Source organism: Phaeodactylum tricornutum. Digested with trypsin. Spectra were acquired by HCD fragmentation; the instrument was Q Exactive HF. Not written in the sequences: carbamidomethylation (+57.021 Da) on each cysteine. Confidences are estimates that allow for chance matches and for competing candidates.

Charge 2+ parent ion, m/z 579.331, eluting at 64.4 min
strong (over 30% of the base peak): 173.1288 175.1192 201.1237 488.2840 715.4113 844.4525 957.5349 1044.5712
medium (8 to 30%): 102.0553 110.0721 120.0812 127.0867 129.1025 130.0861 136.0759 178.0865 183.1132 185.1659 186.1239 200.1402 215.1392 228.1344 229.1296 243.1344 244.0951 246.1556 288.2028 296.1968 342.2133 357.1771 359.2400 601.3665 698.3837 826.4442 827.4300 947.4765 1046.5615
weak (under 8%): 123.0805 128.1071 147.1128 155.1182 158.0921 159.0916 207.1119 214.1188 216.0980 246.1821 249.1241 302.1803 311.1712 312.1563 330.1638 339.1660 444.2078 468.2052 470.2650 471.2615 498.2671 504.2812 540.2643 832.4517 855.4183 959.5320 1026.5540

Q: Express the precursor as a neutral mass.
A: Take the m/z, subtract 1.00728, multiply what remains by 2, and you get 1156.647 Da.

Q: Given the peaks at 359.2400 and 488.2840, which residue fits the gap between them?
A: The step is 129.0440; glutamate (E) has residue mass 129.0426 and matches it.

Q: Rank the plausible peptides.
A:
* ISIENIELAR, probability 0.99

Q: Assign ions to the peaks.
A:
y(7)	844.4525
y(6)	715.4113
a(2)	173.1288
y(9)	1044.5712
b(2)	201.1237
y(1)	175.1192
y(4)	488.2840
y(8)	957.5349
y(3)	359.2400
y(5)	601.3665
internal IE	243.1344
b(3)-H2O	296.1968
internal IE-CO	215.1392
b(2)-H2O	183.1132
internal IEN	357.1771
y(7)-H2O	826.4442
internal NI-CO	200.1402
y(6)-NH3	698.3837
internal EN	244.0951
y(2)	246.1556
internal NI	228.1344
E immonium	102.0553
y(7)-NH3	827.4300
y(2)-NH3	229.1296
y(3)-NH3	342.2133
y(1)-NH3	158.0921
internal SIE	330.1638
y(9)-H2O	1026.5540
internal EN-CO	216.0980
internal IENI	470.2650
internal IEN-H2O	339.1660
internal SIE-H2O	312.1563
y(4)-NH3	471.2615
b(5)-NH3	540.2643
internal SIEN	444.2078

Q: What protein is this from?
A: Uncharacterized protein (PTTT1_LOCUS7351, A0A8J9S3F7), residues 190 to 199.

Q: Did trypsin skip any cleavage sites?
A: No.